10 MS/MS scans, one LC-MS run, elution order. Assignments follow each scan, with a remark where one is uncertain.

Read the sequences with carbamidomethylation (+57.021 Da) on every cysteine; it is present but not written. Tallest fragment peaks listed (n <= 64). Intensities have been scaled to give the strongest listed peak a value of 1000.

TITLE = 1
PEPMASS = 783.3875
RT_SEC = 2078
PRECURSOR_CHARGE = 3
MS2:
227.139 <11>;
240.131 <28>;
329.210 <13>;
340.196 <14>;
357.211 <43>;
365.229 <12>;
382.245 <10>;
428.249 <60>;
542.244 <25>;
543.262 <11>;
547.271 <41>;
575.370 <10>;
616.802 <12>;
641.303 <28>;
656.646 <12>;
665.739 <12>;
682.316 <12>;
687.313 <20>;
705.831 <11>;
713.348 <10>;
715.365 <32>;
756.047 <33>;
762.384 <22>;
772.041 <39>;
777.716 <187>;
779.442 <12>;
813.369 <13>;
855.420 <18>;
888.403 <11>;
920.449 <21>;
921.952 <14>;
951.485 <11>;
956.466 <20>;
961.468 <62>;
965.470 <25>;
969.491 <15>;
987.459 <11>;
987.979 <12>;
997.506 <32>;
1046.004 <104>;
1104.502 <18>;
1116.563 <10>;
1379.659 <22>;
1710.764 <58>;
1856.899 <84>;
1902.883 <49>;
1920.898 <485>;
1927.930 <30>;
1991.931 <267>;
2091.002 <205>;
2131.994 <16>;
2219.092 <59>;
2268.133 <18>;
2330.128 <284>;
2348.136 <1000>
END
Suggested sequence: EKVAPLSEDFKGQM[+15.9949]GPAAEEAK, fairly high, 90%
Assigned peaks:
- y5, 547.271
- y7, 715.365
- y11, 1104.502
- y12²⁺, 616.802
- y13, 1379.659
- y16, 1710.764
- y18, 1920.898
- y19, 1991.931
- y20, 2091.002
- y20²⁺, 1046.004
- y21, 2219.092
- b3, 357.211
- b4, 428.249
- b9, 969.491
- b10, 1116.563
- y9-CH4SO, 855.420
- y18-CH4SO, 1856.899
- y18-H2O, 1902.883
- y19-CH4SO, 1927.930
- y19-H2O²⁺, 987.459
- b2-H2O, 240.131
- b9-H2O, 951.485
- parent-NH3³⁺, 777.716
- parent, 2348.136
- int(PLSED), 542.244

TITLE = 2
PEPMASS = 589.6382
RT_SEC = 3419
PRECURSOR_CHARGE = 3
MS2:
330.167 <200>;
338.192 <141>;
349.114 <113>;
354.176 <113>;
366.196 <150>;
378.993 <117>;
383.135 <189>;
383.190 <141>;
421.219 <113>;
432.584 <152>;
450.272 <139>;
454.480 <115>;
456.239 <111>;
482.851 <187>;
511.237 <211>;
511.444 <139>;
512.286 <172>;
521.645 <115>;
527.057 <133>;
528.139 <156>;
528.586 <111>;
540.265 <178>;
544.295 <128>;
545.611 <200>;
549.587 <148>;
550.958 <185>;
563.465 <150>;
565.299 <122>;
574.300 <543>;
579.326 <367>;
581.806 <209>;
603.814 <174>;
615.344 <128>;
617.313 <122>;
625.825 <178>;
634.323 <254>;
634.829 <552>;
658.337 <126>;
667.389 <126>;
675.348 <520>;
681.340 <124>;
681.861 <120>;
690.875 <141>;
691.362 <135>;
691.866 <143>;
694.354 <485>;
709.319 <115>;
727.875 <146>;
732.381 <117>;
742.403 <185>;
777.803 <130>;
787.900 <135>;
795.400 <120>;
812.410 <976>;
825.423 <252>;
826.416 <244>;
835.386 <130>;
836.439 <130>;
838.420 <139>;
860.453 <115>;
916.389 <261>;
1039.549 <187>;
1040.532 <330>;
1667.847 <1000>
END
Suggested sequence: VGETLDLNLHTPQAMK, fairly high, 90%
Assigned peaks:
- y5, 574.300
- y6, 675.348
- y7, 812.410
- y9, 1039.549
- y11²⁺, 634.323
- y12²⁺, 690.875
- y15, 1667.847
- y11-NH3²⁺, 625.825
- y12-H2O²⁺, 681.861
- y13-H2O²⁺, 732.381
- y15-H2O²⁺, 825.423
- int(TLD), 330.167

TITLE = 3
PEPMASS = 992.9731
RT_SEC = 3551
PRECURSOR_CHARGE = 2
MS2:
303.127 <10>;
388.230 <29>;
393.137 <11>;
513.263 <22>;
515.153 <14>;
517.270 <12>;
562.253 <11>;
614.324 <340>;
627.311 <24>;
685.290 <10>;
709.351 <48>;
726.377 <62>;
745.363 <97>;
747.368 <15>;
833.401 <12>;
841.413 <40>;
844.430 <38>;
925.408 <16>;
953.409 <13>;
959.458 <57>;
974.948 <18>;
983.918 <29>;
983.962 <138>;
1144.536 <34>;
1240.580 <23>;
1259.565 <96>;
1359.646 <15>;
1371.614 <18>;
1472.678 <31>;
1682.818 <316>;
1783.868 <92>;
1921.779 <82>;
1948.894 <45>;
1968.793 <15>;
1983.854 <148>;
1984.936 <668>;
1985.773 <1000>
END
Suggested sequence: SNTPINVDGQDVMPEVNR, high, 99%
Assigned peaks:
- y3, 388.230
- y4, 517.270
- y5, 614.324
- y6, 745.363
- y7, 844.430
- y8, 959.458
- y10, 1144.536
- y11, 1259.565
- y13, 1472.678
- y15, 1682.818
- y16, 1783.868
- b3, 303.127
- b5, 513.263
- b6, 627.311
- b7, 726.377
- b8, 841.413
- b12, 1240.580
- b13, 1371.614
- y15-NH3²⁺, 833.401
- b7-NH3, 709.351
- parent-H2O²⁺, 983.962
- parent, 1984.936

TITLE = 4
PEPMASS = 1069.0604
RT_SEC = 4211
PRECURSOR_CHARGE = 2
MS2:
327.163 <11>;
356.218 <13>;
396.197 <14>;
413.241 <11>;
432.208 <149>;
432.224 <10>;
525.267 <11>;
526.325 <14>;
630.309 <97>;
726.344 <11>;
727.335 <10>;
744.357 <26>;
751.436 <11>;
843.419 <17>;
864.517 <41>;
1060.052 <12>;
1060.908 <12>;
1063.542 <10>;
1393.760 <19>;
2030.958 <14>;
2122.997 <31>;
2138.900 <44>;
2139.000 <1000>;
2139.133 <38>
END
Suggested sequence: IIEVAPQLSTQNVNPTPGATS, fairly high, 90%
Assigned peaks:
- y5, 432.208
- y7, 630.309
- y8, 744.357
- y9, 843.419
- b3, 356.218
- b5, 526.325
- b7, 751.436
- b8, 864.517
- b13, 1393.760
- y8-H2O, 726.344
- y8-NH3, 727.335
- parent-H2O²⁺, 1060.052
- int(IEVA), 413.241
- int(PTPGAT), 525.267

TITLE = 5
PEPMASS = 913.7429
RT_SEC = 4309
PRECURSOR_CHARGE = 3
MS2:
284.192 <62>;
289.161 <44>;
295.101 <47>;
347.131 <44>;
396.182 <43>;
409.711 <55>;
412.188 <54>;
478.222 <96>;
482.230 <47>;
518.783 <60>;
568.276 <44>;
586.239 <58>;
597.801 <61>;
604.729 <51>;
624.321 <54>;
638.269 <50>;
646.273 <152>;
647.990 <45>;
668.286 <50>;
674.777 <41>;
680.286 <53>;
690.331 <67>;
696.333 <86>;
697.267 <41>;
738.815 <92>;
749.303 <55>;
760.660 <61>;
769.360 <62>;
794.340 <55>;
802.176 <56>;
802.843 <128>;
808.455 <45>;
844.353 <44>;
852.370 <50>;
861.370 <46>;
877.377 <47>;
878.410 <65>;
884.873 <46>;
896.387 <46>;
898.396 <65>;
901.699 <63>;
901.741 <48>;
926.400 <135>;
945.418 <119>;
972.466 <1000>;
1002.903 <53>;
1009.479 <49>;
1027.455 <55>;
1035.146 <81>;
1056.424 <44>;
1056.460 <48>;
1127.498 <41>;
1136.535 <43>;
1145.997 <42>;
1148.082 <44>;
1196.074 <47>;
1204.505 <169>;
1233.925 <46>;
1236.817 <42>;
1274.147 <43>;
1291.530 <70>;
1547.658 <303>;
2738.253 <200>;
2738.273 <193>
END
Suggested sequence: QGFSGSSFQFMSGQAGYPGQAQAMGGR, fairly high, 90%
Assigned peaks:
- y3, 289.161
- y7, 690.331
- y10, 972.466
- y11²⁺, 568.276
- y14²⁺, 696.333
- b9, 926.400
- b11, 1204.505
- b12, 1291.530
- b15, 1547.658
- y10-NH3²⁺, 478.222
- y18-H2O²⁺, 898.396

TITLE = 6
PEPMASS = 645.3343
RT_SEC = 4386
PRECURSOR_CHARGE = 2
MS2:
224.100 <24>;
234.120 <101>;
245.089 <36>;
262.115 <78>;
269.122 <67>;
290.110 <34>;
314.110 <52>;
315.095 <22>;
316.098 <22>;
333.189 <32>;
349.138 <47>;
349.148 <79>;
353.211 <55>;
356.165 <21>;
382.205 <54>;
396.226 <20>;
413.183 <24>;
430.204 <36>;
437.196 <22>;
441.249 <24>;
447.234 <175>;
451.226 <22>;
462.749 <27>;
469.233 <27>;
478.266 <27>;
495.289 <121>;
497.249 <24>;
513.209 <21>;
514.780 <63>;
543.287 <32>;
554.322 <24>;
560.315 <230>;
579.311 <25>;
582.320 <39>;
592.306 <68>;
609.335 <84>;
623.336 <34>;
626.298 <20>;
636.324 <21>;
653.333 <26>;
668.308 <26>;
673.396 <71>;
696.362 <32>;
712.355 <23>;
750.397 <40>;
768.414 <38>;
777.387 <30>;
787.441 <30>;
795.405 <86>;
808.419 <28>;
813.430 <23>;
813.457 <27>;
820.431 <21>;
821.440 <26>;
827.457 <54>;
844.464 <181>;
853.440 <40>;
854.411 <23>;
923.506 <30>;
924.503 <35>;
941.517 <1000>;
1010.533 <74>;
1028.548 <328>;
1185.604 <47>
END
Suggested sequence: NFSPGNILNWK, high, 99%
Assigned peaks:
- y2, 333.189
- y3, 447.234
- y4, 560.315
- y5, 673.396
- y6, 787.441
- y7, 844.464
- y8, 941.517
- y9, 1028.548
- y9²⁺, 514.780
- b2, 262.115
- b3, 349.148
- y3-NH3, 430.204
- y4-NH3, 543.287
- y8-NH3, 924.503
- y8-NH3²⁺, 462.749
- y9-H2O, 1010.533
- y10-H2O²⁺, 579.311
- b2-NH3, 245.089
- a2, 234.120
- parent-H2O²⁺, 636.324
- int(PGN), 269.122
- int(PGNI), 382.205
- int(PGNIL), 495.289
- int(PGNILN), 609.335

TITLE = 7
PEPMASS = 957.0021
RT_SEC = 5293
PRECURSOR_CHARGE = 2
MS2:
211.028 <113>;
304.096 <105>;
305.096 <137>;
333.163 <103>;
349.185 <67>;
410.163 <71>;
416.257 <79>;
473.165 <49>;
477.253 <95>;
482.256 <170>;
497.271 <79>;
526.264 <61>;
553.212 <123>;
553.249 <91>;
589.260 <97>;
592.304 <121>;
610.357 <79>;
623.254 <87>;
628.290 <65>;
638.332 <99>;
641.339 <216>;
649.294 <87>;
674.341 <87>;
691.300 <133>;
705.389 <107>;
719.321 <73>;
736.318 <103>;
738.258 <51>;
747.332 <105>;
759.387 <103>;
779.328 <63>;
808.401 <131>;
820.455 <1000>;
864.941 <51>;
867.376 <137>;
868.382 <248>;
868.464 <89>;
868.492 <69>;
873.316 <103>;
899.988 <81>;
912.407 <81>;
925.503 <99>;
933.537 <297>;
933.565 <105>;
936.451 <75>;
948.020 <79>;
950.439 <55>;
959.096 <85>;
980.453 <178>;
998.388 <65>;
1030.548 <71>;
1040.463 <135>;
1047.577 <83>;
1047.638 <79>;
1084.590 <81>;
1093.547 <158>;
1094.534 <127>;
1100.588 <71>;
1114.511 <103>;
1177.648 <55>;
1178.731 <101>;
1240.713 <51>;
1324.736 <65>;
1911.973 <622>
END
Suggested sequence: LAM[+15.9949]QEFMILPIGASTFK, fairly high, 90%
Assigned peaks:
- y4, 482.256
- y8, 820.455
- y9, 933.537
- y11, 1177.648
- y12, 1324.736
- y15²⁺, 864.941
- b5, 589.260
- b7, 867.376
- b8, 980.453
- b9, 1093.547
- y6-H2O, 592.304
- y7-H2O, 705.389
- b6-NH3, 719.321

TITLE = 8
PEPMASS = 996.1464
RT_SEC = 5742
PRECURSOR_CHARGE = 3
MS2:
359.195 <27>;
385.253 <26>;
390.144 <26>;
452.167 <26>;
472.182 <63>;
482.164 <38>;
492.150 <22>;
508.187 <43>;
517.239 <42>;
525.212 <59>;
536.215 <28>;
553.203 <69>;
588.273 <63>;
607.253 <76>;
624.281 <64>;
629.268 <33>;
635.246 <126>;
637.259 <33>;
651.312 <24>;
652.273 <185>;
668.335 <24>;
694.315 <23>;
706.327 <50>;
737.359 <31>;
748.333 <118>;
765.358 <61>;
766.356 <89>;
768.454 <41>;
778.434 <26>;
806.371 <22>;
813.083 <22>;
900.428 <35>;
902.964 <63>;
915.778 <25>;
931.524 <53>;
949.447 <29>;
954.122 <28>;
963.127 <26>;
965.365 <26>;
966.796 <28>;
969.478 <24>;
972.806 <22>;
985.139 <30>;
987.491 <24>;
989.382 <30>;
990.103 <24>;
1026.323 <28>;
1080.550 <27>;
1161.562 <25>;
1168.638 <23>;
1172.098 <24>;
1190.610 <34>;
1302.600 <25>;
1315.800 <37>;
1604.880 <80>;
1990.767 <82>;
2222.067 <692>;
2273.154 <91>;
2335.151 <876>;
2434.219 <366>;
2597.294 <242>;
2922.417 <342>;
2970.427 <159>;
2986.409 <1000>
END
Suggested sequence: AGNM[+15.9949]YVLGDM[+15.9949]VNIEASVMQYFHVPLR, fairly high, 85%; AGNM[+15.9949]YVLGDMVNIEASVM[+15.9949]QYFHVPLR, very low, 5%
Assigned peaks for the leading candidate:
- y3, 385.253
- y6, 768.454
- y7, 931.524
- y9, 1190.610
- y19, 2222.067
- y20, 2335.151
- y21, 2434.219
- y22, 2597.294
- b4, 390.144
- b5, 553.203
- b6, 652.273
- b7, 765.358
- b6-CH4SO, 588.273
- b6-NH3, 635.246
- b7-NH3, 748.333
- a5, 525.212
- a6, 624.281
- a7, 737.359
- parent, 2986.409

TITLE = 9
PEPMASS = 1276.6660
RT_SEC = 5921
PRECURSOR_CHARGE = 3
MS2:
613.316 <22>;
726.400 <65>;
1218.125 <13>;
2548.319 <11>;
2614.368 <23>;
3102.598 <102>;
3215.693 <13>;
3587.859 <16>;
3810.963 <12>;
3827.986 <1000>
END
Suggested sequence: LQEIEIPTQLDIPEFTILGFHTVPATTVSFDDIK, low, 60%; anything else, low, 40%
Assigned peaks:
- y23, 2548.319
- y28, 3102.598
- y29, 3215.693
- b5, 613.316
- b6, 726.400
- b21²⁺, 1218.125
- parent, 3827.986

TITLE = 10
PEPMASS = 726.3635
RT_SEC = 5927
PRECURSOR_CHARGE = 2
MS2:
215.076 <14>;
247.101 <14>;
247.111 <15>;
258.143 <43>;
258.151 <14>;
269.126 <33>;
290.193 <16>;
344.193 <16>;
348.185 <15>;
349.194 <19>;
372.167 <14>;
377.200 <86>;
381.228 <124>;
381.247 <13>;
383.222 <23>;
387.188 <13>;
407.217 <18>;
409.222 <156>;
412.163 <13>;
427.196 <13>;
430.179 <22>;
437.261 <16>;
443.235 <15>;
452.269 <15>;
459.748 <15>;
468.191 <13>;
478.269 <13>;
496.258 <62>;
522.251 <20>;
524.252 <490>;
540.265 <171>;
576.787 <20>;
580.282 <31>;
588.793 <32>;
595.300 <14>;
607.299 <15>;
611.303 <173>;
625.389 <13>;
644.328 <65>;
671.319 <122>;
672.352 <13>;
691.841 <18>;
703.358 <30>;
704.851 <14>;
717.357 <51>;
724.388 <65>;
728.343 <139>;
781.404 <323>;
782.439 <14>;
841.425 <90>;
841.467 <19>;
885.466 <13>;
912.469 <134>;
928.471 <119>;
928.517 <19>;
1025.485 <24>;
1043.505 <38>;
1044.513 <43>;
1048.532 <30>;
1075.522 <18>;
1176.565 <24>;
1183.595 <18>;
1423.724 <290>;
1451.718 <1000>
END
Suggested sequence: YFRGFGILCYR, fairly high, 85%; anything else, very low, 15%
Assigned peaks:
- y4, 611.303
- y5, 724.388
- y6, 781.404
- y7, 928.471
- b4, 524.252
- b5, 671.319
- b6, 728.343
- b7, 841.425
- parent-H2O²⁺, 717.357
- parent, 1451.718

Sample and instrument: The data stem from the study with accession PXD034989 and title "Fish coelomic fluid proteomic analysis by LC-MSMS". Proteins were proteolysed with trypsin. Source instrument: timsTOF Pro.